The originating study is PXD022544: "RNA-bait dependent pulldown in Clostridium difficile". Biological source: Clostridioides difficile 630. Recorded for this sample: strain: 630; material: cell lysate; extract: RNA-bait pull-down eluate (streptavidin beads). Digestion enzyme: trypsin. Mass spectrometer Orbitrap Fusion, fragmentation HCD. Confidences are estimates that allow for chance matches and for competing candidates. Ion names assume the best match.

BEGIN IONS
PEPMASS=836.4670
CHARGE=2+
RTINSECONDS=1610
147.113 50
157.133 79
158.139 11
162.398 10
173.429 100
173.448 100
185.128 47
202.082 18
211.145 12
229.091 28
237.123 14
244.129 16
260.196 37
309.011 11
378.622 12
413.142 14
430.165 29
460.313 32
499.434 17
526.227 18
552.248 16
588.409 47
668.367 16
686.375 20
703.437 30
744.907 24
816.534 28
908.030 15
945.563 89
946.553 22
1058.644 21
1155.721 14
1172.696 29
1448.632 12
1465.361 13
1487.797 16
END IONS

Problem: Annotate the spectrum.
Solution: 945.563 [y8] | 157.133 [a2] | 147.113 [y1] | 588.409 [y5] | 185.128 [b2] | 260.196 [y2] | 460.313 [y4] | 703.437 [y6] | 430.165 [int SNNN] | 1172.696 [y10] | 229.091 [int NN] | 1058.644 [y9] | 202.082 [int SN] | 1487.797 [y13] | 244.129 [int DK] | 158.139 [a2 13C]

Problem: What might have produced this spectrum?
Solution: ALSNNNIELDKSLIK - 0.99

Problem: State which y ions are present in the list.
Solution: y1, y2, y4, y5, y6, y8, y9, y10 and y13.

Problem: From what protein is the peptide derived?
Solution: Transcriptional regulator, LacI family (ccpA, Q18AR8), residues 205 to 219.